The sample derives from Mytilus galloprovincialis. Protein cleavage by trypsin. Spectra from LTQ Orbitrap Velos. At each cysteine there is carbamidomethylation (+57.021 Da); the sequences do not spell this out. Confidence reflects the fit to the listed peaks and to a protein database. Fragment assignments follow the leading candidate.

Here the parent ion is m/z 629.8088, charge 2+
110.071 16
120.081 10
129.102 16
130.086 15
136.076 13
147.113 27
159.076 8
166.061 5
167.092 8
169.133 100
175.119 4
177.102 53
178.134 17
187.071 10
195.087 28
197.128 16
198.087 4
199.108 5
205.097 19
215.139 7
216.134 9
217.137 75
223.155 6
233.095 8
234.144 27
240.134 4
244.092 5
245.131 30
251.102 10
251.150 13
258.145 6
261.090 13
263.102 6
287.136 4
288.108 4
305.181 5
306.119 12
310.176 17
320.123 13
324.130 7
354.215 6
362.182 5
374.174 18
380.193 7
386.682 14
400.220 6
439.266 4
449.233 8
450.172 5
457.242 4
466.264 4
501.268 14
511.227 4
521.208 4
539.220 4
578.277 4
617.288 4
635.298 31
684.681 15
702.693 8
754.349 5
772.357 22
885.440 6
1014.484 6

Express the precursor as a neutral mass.
(m/z − 1.00728) × 2 = 1257.603 Da.

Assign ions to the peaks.
147.11: y1 +K
234.14: y2 +S
305.18: y3 +A
449.23: y5 +GS
578.28: y6 +E
635.30: y7 +G
772.36: y8 +H
386.68: y8^2
885.44: y9 +L
1014.48: y10 +E
245.13: b2 +LM
374.17: b3 +E
129.10: y1-H2O
130.09: y1-NH3
216.13: y2-H2O
617.29: y7-H2O
754.35: y8-H2O
217.14: a2
244.09: GEG internal
306.12: HGE-H2O internal
324.13: HGE internal
362.18: ELH-H2O internal
380.19: ELH internal
110.07: imm(H)

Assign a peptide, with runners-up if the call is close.
1. LMELHGEGSASK [99%]

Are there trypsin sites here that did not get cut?
The peptide contains none.

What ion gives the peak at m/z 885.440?
For m/z 885.440, the assignment is y9: the last 9 residues (LHGEGSASK), charge 1+.

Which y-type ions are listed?
y1, y2, y3, y5, y6, y7, y8, y9 and y10.

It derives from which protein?
Small ribosomal subunit protein eS1 (MGAL_10B057105, A0A8B6CX88), residues 211 to 222.